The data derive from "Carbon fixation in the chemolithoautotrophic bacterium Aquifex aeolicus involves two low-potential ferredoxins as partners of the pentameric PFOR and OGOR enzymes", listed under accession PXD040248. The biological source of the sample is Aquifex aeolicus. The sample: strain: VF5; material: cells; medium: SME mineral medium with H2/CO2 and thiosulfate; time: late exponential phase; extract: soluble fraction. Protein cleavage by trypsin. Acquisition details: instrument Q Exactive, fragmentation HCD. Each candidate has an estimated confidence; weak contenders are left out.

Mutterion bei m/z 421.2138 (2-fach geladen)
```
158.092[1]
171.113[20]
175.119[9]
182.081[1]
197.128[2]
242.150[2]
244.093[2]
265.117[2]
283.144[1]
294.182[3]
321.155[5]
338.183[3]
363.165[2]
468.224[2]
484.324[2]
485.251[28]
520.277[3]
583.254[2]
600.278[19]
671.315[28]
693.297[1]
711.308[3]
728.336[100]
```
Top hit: LGADFYR
Certainty: 99%
PTMs: none
Chemical formula: C39H56N10O11
Theoretical neutral mass: 840.4130 Da
Mass error: +0.1 ppm
Matched intensity: 93%
Bonds covered: 6 of 6
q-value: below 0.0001
Protein's organism: Aquifex aeolicus
Precursor neutral mass: 840.413 Da
Assigned peaks: 728.336 (y6); 485.251 (y3); 671.315 (y5); 171.113 (b2); 600.278 (y4); 175.119 (y1); 321.155 (y2-NH3); 338.183 (y2); 711.308 (y6-NH3); 468.224 (y3-NH3); 244.093 (internal-GAD); 242.150 (b3); 583.254 (y4-NH3); 158.092 (y1-NH3)